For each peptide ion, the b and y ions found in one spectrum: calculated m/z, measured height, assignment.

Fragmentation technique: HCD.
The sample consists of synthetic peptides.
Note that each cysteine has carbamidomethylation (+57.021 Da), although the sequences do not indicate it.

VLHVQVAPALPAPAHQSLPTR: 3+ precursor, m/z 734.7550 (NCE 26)
175.119 ... 6 "y1" / 350.219 ... 47 "b3" / 373.219 ... 8 "y3" / 419.730 ... 18 "y7^2+" / 422.756 ... 7 "b8^2+" / 449.287 ... 29 "b4" /
458.274 ... 6 "b9^2+" / 503.775 ... 81 "y9^2+" / 514.816 ... 7 "b10^2+" / 563.343 ... 6 "b11^2+" / 573.336 ... 7 "y5" / 577.346 ... 17 "b5" /
587.820 ... 100 "y11^2+" / 644.362 ... 7 "y12^2+" / 676.414 ... 20 "b6" / 701.394 ... 9 "y6" / 728.407 ... 64 "y14^2+" / 747.451 ... 43 "b7" /
751.436 ... 5 "b15^2+" / 763.926 ... 39 "y15^2+" / 813.460 ... 18 "y16^2+" / 838.453 ... 9 "y7" / 877.489 ... 31 "y17^2+" / 915.523 ... 42 "b18^2+" /
915.541 ... 42 "b9" / 927.023 ... 34 "y18^2+" / 1006.543 ... 63 "y9" / 1028.625 ... 50 "b10" / 1077.580 ... 16 "y10" / 1174.633 ... 80 "y11" /
1196.715 ... 19 "b12" / 1455.807 ... 8 "y14"

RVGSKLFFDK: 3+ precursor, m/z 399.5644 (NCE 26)
147.113 ... 23 "y1" / 256.177 ... 3 "b2" / 262.140 ... 32 "y2" / 264.666 ... 7 "b5^2+" / 278.642 ... 4 "y4^2+" / 313.198 ... 13 "b3" /
321.208 ... 42 "b6^2+" / 335.184 ... 10 "y5^2+" / 394.742 ... 17 "b7^2+" / 399.231 ... 7 "y6^2+" / 400.230 ... 78 "b4" / 409.208 ... 50 "y3" /
442.747 ... 1 "y7^2+" / 468.277 ... 5 "b8^2+" / 471.258 ... 1 "y8^2+" / 520.792 ... 1 "y9^2+" / 525.790 ... 30 "b9^2+" / 528.325 ... 88 "b5" /
556.277 ... 100 "y4" / 641.409 ... 11 "b6" / 669.361 ... 33 "y5" / 788.478 ... 3 "b7" / 797.456 ... 1 "y6" / 941.509 ... 1 "y8"

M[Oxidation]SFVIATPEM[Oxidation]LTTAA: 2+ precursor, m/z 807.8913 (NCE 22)
161.092 ... 14 "y2" / 235.075 ... 19 "b2" / 262.140 ... 18 "y3" / 363.187 ... 8 "y4" / 382.143 ... 25 "b3" / 476.271 ... 5 "y5" /
481.212 ... 66 "b4" / 594.296 ... 47 "b5" / 665.333 ... 53 "b6" / 766.380 ... 78 "b7" / 849.402 ... 100 "y8" / 950.450 ... 37 "y9" /
1021.487 ... 14 "y10" / 1134.571 ... 8 "y11" / 1139.511 ... 9 "b10" / 1353.643 ... 12 "b12"

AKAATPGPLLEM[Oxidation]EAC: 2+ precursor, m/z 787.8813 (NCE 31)
179.048 ... 100 "y1" / 200.139 ... 14 "b2" / 250.086 ... 48 "y2" / 271.176 ... 9 "b3" / 299.171 ... 15 "b7^2+" / 342.214 ... 12 "b4" /
379.128 ... 7 "y3" / 443.261 ... 50 "b5" / 525.303 ... 5 "b11^2+" / 526.164 ... 10 "y4" / 540.314 ... 2 "b6" / 597.336 ... 7 "b7" /
598.821 ... 9 "b12^2+" / 655.206 ... 6 "y5" / 663.342 ... 11 "b13^2+" / 698.861 ... 4 "b14^2+" / 768.290 ... 6 "y6" / 807.472 ... 15 "b9" /
920.556 ... 26 "b10" / 978.427 ... 7 "y8" / 1035.448 ... 2 "y9" / 1049.599 ... 21 "b11" / 1132.501 ... 61 "y10" / 1196.634 ... 6 "b12" /
1233.549 ... 8 "y11" / 1325.677 ... 8 "b13" / 1396.714 ... 10 "b14"

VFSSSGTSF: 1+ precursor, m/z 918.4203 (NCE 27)
166.086 ... 12 "y1" / 247.144 ... 80 "b2" / 253.118 ... 62 "y2" / 334.176 ... 51 "b3" / 354.166 ... 16 "y3" / 411.187 ... 24 "y4" /
421.208 ... 17 "b4" / 498.219 ... 64 "y5" / 508.240 ... 29 "b5" / 565.262 ... 25 "b6" / 585.251 ... 66 "y6" / 666.309 ... 61 "b7" /
672.284 ... 100 "y7" / 753.341 ... 30 "b8" / 819.352 ... 32 "y8"